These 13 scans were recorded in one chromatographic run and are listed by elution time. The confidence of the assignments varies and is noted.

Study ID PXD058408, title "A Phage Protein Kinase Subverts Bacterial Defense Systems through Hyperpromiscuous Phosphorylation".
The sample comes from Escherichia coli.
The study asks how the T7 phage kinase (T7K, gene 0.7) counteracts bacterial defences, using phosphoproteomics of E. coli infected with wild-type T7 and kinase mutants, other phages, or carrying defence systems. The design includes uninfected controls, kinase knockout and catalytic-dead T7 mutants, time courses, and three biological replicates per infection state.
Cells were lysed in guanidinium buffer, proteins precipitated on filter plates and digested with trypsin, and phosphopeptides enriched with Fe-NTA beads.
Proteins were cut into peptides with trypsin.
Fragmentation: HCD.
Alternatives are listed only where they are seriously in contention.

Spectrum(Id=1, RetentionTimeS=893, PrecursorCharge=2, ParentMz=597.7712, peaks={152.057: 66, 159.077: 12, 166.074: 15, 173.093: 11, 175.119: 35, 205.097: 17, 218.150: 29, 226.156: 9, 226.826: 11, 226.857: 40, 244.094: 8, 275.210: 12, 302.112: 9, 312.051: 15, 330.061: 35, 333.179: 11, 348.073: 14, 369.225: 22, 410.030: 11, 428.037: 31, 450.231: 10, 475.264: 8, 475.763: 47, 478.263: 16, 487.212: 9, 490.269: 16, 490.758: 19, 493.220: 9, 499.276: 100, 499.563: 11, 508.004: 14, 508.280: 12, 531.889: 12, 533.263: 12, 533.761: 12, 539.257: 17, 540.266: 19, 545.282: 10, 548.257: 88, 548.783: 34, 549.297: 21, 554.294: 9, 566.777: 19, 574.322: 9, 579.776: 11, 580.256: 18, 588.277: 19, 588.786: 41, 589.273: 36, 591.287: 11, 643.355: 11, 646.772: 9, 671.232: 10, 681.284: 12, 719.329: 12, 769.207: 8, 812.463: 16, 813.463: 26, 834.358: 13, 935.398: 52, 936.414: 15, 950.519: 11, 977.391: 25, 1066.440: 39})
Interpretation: KMTDEAGEDAK (good)
Peak identities:
* 218.150 = y2
* 333.179 = y3
* 719.329 = y7
* 834.358 = y8
* 935.398 = y9
* 1066.440 = y10
* 977.391 = b9

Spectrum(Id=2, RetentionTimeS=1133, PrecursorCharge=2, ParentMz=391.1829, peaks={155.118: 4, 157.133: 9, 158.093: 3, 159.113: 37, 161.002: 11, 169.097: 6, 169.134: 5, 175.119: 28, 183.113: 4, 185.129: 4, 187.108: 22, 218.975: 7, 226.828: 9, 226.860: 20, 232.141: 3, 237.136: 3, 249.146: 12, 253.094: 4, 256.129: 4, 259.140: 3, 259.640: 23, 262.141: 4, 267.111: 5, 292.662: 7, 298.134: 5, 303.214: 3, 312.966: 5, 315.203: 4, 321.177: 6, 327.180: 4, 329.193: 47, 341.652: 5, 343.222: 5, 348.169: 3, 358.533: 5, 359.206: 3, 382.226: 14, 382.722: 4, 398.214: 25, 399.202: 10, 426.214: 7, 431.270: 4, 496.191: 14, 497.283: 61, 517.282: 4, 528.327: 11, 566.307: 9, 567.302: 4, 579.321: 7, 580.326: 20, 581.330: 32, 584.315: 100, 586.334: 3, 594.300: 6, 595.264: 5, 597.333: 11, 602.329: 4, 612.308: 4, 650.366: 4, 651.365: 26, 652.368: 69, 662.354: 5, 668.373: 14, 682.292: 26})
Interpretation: no peptide assigned

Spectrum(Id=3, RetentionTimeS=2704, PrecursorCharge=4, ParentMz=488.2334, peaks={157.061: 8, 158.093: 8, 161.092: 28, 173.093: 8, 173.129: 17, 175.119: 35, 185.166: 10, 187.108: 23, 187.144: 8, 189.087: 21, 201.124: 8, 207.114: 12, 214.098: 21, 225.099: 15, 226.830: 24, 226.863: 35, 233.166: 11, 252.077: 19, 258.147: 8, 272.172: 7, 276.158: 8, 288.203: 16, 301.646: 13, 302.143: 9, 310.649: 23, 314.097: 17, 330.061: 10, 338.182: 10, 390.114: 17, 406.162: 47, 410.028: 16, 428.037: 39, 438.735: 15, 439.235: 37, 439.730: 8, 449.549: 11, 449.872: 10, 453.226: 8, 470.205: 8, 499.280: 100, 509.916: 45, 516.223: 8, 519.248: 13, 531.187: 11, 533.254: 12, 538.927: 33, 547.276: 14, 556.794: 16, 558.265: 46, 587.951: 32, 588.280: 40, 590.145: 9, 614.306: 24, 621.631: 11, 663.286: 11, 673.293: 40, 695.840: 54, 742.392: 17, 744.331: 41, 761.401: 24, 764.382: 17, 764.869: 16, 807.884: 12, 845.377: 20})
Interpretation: STFSHYDDVRPGEVGQR (firm)
Peak identities:
* 175.119 = y1
* 499.280 = y9++
* 556.794 = y10++
* 614.306 = y11++
* 695.840 = y12++
* 509.916 = y13+++
* 807.884 = y14++
* 538.927 = y14+++
* 587.951 = y15+++
* 621.631 = y16+++
* 189.087 = b2
* 158.093 = y1-NH3
* 673.293 = b12-NH3++
* 161.092 = a2
* 531.187 = internal HYDD
* 588.280 = y15+++ isotope

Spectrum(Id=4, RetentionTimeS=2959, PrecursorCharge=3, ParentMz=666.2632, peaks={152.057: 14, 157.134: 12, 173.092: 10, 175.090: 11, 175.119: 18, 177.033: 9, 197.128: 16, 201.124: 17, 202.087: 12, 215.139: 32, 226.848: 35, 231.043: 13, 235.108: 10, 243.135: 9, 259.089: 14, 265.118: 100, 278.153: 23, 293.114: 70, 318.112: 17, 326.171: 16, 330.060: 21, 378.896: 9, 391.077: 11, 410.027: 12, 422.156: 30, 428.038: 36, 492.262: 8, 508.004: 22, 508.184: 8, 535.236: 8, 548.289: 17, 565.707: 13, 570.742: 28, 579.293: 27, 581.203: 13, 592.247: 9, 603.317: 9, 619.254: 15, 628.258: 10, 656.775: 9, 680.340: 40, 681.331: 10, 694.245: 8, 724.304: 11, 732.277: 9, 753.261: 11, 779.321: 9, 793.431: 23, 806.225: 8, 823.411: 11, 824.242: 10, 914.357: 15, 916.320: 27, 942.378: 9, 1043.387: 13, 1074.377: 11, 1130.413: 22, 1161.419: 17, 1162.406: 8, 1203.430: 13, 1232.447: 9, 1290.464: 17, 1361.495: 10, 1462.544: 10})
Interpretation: YEEITASC[Carbamidomethyl]SC[Glutathione]GNVMK (good)
Peak identities:
* 278.153 = y2
* 548.289 = y5
* 1043.387 = y7
* 1203.430 = y8
* 1290.464 = y9
* 1361.495 = y10
* 1462.544 = y11
* 293.114 = b2
* 422.156 = b3
* 535.236 = b4
* 779.321 = y12-H2O++
* 265.118 = a2

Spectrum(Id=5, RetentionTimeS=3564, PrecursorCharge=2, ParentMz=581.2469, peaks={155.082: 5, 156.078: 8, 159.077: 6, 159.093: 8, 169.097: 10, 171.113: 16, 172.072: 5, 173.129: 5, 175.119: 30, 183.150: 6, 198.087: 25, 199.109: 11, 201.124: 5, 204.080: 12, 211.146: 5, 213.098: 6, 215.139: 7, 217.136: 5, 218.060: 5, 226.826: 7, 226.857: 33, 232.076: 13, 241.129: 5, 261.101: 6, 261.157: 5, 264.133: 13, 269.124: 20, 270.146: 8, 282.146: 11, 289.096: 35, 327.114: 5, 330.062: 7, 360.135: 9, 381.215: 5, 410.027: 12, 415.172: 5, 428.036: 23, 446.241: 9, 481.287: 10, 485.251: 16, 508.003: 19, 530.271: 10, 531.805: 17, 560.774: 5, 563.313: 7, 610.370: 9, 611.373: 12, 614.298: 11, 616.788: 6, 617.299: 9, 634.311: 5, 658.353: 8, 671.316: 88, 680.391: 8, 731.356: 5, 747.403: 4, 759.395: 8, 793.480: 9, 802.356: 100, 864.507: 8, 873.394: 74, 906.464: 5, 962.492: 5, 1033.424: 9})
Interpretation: AGC[Carbamidomethyl]AMGEYFR (firm)
Peak identities:
* 175.119 = y1
* 485.251 = y3
* 614.298 = y4
* 671.316 = y5
* 802.356 = y6
* 873.394 = y7
* 1033.424 = y8
* 289.096 = b3
* 360.135 = b4
* 261.101 = a3
* 204.080 = internal C[Carbamidomethyl]A-CO
* 218.060 = internal GC[Carbamidomethyl]
* 232.076 = internal C[Carbamidomethyl]A

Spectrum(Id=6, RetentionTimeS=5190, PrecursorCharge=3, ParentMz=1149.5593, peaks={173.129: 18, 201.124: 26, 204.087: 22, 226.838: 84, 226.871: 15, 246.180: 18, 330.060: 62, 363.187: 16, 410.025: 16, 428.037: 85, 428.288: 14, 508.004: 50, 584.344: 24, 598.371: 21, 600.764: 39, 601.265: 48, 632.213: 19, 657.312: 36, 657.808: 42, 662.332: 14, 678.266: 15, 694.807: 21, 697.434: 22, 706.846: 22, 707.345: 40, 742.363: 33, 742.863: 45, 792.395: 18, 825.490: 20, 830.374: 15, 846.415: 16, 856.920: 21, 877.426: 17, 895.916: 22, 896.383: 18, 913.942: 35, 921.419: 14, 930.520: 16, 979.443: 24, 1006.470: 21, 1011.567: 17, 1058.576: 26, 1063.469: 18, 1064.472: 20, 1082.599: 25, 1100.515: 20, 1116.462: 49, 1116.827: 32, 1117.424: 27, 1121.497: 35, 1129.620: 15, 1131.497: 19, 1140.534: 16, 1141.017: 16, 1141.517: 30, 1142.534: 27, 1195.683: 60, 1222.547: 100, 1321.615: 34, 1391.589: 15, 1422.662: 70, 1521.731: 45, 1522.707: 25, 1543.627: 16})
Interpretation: KVNEILQADAIN[Deamidated]GTDNEVVTVTDENTGEISEK (good); KVNEILQADAINGTDN[Deamidated]EVVTVTDENTGEISEK (speculative)
Peak identities, assuming the first:
* 363.187 = y3
* 662.332 = y6
* 877.426 = y8
* 1006.470 = y9
* 1121.497 = y10
* 1222.547 = y11
* 1321.615 = y12
* 1422.662 = y13
* 1521.731 = y14
* 584.344 = b5
* 697.434 = b6
* 825.490 = b7
* 1082.599 = b10
* 1195.683 = b11
* 792.395 = b15++
* 913.942 = b17++

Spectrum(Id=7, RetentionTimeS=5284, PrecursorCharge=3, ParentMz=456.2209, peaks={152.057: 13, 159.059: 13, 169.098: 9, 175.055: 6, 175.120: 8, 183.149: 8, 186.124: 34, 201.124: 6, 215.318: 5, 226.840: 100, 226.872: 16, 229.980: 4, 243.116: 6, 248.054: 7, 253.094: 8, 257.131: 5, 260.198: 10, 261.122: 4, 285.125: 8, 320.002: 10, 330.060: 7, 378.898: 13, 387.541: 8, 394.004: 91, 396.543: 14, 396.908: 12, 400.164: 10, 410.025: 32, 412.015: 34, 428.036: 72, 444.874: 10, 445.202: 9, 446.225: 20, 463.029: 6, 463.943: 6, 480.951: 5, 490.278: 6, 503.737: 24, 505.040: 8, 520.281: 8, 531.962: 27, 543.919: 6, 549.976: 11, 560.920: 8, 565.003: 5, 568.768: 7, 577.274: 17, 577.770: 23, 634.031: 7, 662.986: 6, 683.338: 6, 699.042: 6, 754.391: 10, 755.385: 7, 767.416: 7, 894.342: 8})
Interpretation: NVFDHAYEMLK (firm)
Peak identities:
* 260.198 = y2
* 520.281 = y4
* 446.225 = y7++
* 503.737 = y8++
* 577.274 = y9++
* 186.124 = a2
* 577.770 = y9++ isotope

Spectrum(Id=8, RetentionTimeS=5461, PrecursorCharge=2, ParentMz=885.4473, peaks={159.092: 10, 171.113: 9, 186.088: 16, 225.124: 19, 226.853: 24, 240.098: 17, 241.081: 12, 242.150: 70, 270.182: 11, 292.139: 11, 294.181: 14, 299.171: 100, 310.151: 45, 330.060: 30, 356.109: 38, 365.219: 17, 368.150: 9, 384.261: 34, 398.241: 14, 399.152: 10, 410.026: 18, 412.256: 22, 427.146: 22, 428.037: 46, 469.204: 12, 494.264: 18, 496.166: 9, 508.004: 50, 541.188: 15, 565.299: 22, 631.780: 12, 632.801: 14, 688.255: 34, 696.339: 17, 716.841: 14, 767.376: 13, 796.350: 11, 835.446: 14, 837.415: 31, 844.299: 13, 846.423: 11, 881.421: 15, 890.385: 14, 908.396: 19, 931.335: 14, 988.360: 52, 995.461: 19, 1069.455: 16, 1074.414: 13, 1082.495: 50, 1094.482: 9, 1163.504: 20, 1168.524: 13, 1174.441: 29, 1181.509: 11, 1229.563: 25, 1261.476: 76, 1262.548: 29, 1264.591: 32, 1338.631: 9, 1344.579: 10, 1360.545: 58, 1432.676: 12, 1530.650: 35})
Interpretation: EQQTSTFLGNGIAIPHG (tentative)
Peak identities:
* 310.151 = y3
* 494.264 = y5
* 835.446 = y9
* 292.139 = y3-H2O
* 240.098 = b2-H2O
* 241.081 = b2-NH3
* 368.150 = b3-H2O
* 469.204 = b4-H2O

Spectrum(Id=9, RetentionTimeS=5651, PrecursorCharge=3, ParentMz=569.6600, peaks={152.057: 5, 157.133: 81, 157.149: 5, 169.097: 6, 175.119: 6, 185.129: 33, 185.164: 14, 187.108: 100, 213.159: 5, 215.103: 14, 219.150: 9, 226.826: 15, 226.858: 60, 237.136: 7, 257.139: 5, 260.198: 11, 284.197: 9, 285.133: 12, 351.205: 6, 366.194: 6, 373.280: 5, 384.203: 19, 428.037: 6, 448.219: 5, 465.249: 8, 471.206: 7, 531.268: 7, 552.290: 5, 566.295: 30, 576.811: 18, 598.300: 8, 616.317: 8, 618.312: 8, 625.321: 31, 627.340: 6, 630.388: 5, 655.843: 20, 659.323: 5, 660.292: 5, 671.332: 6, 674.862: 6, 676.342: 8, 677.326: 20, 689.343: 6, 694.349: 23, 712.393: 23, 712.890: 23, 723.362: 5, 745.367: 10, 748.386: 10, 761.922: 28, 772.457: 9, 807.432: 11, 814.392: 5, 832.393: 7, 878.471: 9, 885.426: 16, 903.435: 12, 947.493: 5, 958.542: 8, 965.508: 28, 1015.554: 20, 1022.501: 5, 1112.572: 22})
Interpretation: AIVIGTHGWAAEQLLK (firm)
Peak identities:
* 260.198 = y2
* 373.280 = y3
* 630.388 = y5
* 772.457 = y7
* 958.542 = y8
* 1015.554 = y9
* 576.811 = y10++
* 627.340 = y11++
* 655.843 = y12++
* 712.393 = y13++
* 761.922 = y14++
* 185.129 = b2
* 284.197 = b3
* 659.323 = b13-NH3++
* 157.133 = a2
* 712.890 = y13++ isotope

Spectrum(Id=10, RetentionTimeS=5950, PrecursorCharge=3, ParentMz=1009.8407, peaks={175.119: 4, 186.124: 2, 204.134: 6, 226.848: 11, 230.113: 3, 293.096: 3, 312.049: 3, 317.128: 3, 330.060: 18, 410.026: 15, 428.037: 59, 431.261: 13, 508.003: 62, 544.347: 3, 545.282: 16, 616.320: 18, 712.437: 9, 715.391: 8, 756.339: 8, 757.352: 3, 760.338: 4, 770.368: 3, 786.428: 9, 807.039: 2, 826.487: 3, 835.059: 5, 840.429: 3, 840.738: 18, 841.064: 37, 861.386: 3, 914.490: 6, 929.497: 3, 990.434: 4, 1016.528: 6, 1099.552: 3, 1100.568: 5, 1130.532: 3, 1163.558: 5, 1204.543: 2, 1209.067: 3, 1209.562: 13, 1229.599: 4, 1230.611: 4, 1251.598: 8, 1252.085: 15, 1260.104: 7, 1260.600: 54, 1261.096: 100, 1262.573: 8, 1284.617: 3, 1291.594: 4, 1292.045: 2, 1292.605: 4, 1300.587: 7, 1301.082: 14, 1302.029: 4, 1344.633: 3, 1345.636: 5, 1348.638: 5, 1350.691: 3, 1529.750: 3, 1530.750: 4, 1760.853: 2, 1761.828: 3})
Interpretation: MGQQTLLLTHNIDTLGQM[Oxidation]SCNPAIGGIGK (good)
Peak identities:
* 204.134 = y2
* 431.261 = y5
* 544.347 = y6
* 712.437 = y8
* 826.487 = y9
* 929.497 = y10
* 1016.528 = y11
* 1163.558 = y12
* 1291.594 = y13
* 1348.638 = y14
* 317.128 = b3
* 840.429 = b15++
* 186.124 = y2-H2O
* 1292.605 = y13 isotope

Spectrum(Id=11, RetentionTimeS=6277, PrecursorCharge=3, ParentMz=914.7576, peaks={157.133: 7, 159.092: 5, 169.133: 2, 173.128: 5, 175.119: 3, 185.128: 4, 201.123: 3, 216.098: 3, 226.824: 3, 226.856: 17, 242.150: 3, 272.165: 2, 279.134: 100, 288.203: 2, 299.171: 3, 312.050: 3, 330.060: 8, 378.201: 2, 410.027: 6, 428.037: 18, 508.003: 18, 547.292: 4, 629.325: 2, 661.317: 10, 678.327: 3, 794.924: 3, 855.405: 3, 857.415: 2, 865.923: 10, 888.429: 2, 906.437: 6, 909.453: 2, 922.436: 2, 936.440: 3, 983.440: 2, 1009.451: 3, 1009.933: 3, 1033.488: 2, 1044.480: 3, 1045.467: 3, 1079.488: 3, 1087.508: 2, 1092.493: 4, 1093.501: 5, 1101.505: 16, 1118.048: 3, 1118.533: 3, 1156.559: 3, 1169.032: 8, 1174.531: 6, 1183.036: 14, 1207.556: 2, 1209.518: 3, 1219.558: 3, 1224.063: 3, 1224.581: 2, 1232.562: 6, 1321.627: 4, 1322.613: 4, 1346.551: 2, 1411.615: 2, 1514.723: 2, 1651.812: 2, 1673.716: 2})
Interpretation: ALSQFMLDLHTEQHGYSENYVPY (firm)
Peak identities:
* 279.134 = y2
* 378.201 = y3
* 185.128 = b2
* 272.165 = b3
* 547.292 = b5
* 678.327 = b6
* 906.437 = b8
* 1156.559 = b10
* 629.325 = b11++
* 1514.723 = b13
* 1651.812 = b14
* 936.440 = b16++
* 1044.480 = b18++
* 1101.505 = b19++
* 1183.036 = b20++
* 1232.562 = b21++
* 888.429 = b8-H2O
* 1092.493 = b19-H2O++
* 1174.531 = b20-NH3++
* 1224.063 = b21-NH3++
* 157.133 = a2
* 173.128 = internal LS-CO
* 201.123 = internal LS
* 216.098 = internal SQ

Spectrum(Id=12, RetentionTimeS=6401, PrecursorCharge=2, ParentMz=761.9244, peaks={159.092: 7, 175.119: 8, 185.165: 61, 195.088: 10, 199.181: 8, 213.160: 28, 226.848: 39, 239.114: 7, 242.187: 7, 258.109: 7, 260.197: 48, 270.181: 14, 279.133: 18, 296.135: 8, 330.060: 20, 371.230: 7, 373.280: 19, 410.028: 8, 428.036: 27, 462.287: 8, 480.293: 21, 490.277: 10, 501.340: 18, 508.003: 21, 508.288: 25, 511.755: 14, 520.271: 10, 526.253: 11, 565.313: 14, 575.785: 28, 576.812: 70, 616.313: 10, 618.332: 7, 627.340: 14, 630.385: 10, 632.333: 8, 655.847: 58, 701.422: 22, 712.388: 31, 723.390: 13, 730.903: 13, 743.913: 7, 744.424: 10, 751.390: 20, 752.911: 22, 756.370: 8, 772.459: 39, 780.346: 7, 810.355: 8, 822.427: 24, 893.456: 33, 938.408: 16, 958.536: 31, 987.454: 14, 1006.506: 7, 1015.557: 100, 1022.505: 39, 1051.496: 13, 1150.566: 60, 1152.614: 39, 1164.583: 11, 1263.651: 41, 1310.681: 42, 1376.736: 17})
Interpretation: VIGTHGWAAEQLLK (firm)
Peak identities:
* 260.197 = y2
* 373.280 = y3
* 501.340 = y4
* 630.385 = y5
* 701.422 = y6
* 772.459 = y7
* 958.536 = y8
* 1015.557 = y9
* 1152.614 = y10
* 576.812 = y10++
* 627.340 = y11++
* 1310.681 = y12
* 655.847 = y12++
* 712.388 = y13++
* 213.160 = b2
* 270.181 = b3
* 371.230 = b4
* 508.288 = b5
* 565.313 = b6
* 751.390 = b7
* 822.427 = b8
* 893.456 = b9
* 1022.505 = b10
* 511.755 = b10++
* 1150.566 = b11
* 575.785 = b11++
* 1263.651 = b12
* 632.333 = b12++
* 1376.736 = b13
* 618.332 = y11-H2O++
* 490.277 = b5-H2O
* 185.165 = a2
* 242.187 = a3
* 480.293 = a5
* 723.390 = a7
* 752.911 = p-H2O++
* 195.088 = internal HG
* 239.114 = internal TH
* 258.109 = internal EQ
* 296.135 = internal GTH
* 159.092 = imm. W

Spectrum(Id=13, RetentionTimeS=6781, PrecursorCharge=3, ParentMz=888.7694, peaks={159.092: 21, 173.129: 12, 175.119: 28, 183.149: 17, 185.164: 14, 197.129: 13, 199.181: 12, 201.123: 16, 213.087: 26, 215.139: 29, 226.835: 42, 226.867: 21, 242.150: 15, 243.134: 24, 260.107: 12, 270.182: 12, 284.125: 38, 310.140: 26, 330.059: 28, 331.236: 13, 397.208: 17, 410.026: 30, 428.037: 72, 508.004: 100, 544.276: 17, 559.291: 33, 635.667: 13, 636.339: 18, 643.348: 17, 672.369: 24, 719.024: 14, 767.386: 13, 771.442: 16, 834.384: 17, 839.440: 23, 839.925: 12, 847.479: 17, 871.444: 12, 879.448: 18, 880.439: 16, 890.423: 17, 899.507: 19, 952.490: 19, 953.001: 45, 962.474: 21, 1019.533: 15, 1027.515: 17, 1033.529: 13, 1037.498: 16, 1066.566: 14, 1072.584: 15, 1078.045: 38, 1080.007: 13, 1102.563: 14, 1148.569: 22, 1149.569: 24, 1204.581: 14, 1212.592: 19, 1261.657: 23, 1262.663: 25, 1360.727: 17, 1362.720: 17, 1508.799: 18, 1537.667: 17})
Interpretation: MGAEAIQALLKSMDLEQEC[Carbamidomethyl]EQLR isolated at M+1 (tentative)
Peak identities:
* 175.119 = y1
* 834.384 = y6
* 1204.581 = y9
* 1537.667 = y12
* 1102.563 = y18++
* 260.107 = b3
* 1037.498 = y17-NH3++